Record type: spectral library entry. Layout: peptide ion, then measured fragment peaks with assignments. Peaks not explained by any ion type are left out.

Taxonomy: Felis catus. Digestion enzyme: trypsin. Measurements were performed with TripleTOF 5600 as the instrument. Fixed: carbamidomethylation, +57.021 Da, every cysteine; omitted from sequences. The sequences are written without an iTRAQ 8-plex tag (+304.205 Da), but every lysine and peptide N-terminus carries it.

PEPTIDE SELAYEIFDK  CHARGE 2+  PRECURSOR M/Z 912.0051
[305.210,40] = intact tag
[451.310,100] = y(1)
[521.280,76] = b(2)
[566.349,17] = y(2)
[634.367,69] = b(3)
[705.396,86] = b(4)
[826.507,20] = y(4)
[868.480,41] = b(5)
[955.537,21] = y(5)
[1110.600,35] = b(7)
[1118.599,21] = y(6)
[1372.708,50] = b(9)
Confidence in the match: firm, 99%

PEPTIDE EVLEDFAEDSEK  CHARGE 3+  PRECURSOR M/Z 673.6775
[227.066,8] = int ED-18
[245.077,10] = int ED
[406.254,5] = a(1)
[434.250,76] = b(1)
[451.316,50] = y(1)
[505.323,18] = a(2)
[515.314,5] = b(2)-18
[533.321,69] = b(2)
[562.339,5] = y(2)-18
[580.361,15] = y(2)
[618.402,7] = a(3)
[646.399,39] = b(3)
[667.384,19] = y(3)
[775.438,18] = b(4)
[782.413,12] = y(4)
[890.473,100] = b(5)
[911.479,6] = y(5)
[1037.546,18] = b(6)
[1108.560,5] = b(7)
Confidence in the match: firm, 99%

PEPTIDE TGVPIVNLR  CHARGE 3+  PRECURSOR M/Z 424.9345
[112.086,7] = R-17 immonium
[158.093,17] = y(1)-17
[175.118,48] = y(1)
[183.149,43] = int PI-28
[211.143,23] = int PI
[214.118,12] = int VN
[271.173,9] = y(2)-17
[288.203,9] = y(2)
[327.199,8] = int IVN
[385.213,8] = y(3)-17
[402.238,8] = y(3)
[419.260,8] = precursor-17(3+)
[435.282,13] = a(2)
[445.267,46] = b(2)-18
[463.278,100] = b(2)
[484.284,6] = y(4)-17
[501.316,69] = y(4)
[534.358,18] = a(3)
[614.393,43] = y(5)
[711.457,49] = y(6)
Confidence in the match: firm, 98%

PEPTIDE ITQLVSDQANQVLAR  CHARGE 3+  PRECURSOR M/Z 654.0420
[175.116,51] = y(1)
[203.067,17] = int SD
[246.160,17] = y(2)
[305.211,48] = intact tag
[359.234,17] = y(3)
[418.293,100] = b(1)
[458.308,32] = y(4)
[501.334,28] = b(2)-18
[586.371,25] = y(5)
[629.380,22] = b(3)-18
[647.405,83] = b(3)
[683.381,15] = y(6)-17
[700.414,56] = y(6)
[732.495,19] = a(4)
[760.472,64] = b(4)
[771.436,35] = y(7)
[859.565,19] = b(5)
[899.508,44] = y(8)
[1101.572,68] = y(10)
[1200.623,17] = y(11)
Confidence in the match: firm, 99%

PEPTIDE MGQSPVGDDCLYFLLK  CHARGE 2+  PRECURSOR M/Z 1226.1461
[408.259,35] = a(1)
[436.250,100] = b(1)
[451.313,80] = y(1)
[493.269,47] = b(2)
[564.407,43] = y(2)
[593.331,28] = a(3)
[621.336,83] = b(3)
[690.347,37] = b(4)-18
[708.365,72] = b(4)
[824.550,31] = y(4)
[904.479,35] = b(6)
[961.512,35] = b(7)
[987.606,27] = y(5)
[1191.575,25] = b(9)
[1217.158,37] = precursor-18(2+)
[1217.640,20] = precursor-17(2+)
[1260.729,34] = y(7)
[1351.585,22] = b(10)
[1464.696,74] = b(11)
Confidence in the match: firm, 99%